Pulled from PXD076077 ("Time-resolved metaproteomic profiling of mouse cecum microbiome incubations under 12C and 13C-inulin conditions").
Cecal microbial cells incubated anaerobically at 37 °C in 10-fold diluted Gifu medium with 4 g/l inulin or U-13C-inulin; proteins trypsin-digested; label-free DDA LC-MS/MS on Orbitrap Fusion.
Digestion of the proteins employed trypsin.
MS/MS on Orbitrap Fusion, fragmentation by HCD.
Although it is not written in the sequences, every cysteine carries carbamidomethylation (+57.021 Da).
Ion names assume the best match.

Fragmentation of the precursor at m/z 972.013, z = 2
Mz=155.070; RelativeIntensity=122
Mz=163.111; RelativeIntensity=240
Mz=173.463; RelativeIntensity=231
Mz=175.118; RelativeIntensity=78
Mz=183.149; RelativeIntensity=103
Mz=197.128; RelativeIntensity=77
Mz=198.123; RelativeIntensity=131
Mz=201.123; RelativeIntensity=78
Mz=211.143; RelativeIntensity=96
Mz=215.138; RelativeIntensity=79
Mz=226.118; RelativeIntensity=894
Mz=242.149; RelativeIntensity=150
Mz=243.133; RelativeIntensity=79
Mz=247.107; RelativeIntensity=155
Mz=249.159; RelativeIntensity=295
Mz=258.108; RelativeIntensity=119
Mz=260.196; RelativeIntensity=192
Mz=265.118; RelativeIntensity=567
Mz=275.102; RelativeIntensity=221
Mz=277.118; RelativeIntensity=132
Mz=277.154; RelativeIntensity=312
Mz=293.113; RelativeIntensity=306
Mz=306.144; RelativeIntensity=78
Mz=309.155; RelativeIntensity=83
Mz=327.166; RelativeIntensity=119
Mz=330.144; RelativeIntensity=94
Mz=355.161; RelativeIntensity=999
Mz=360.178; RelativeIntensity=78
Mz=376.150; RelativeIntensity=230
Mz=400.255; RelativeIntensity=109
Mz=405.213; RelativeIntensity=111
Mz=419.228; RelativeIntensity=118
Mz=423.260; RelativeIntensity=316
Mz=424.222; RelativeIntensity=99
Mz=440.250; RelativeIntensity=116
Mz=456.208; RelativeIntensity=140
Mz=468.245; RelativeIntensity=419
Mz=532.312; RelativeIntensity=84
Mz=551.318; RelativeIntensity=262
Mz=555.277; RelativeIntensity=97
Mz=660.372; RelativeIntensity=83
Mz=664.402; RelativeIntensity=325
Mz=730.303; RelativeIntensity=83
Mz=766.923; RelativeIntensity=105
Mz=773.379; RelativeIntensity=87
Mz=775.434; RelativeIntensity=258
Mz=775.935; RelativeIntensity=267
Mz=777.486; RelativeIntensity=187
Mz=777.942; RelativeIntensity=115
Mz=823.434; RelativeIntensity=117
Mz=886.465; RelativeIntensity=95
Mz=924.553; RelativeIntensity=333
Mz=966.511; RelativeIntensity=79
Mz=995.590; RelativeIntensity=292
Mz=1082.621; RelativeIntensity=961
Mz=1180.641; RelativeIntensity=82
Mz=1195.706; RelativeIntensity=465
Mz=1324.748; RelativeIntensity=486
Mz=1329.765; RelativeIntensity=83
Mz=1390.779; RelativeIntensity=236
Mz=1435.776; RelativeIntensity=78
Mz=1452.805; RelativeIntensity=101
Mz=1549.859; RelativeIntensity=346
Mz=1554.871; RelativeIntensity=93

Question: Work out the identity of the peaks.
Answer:
y2 +IK	260.196
y3 +Y	423.260
y4 +Q	551.318
y5 +L	664.402
y6 +I	777.486
y7 +F	924.553
y8 +A	995.590
y9 +S	1082.621
y10 +I	1195.706
y11 +E	1324.748
y12 +Q	1452.805
y13 +P	1549.859
y13(2+)	775.434
b2 +EY	293.113
y12-17	1435.776
y13-17(2+)	766.923
b2-18	275.102
b3-18	376.150
b6-18	730.303
a2	265.118
PQ-28 internal	198.123
IS internal	201.123
EI-28 internal	215.138
PQ internal	226.118
LQ internal	242.149
EI internal	243.133
YI-28 internal	249.159
QE internal	258.108
YI internal	277.154
SAF internal	306.144
TPQ-18 internal	309.155
TPQ internal	327.166
PQE internal	355.161
LQY internal	405.213
ISAF internal	419.228
TPQE internal	456.208
PQEI internal	468.245
PQEIS internal	555.277
y13(2+) isotope	775.935

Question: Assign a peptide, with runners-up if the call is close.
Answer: {"EYTPQEISAFILQYIK": "99%"}

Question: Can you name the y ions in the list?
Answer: y2, y3, y4, y5, y6, y7, y8, y9, y10, y11, y12 and y13.

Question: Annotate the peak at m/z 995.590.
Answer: The peak at m/z 995.590 is the ion y8, which here means the last 8 residues (AFILQYIK), charge 1+.

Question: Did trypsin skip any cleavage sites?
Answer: The peptide contains none.

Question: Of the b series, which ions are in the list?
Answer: b2.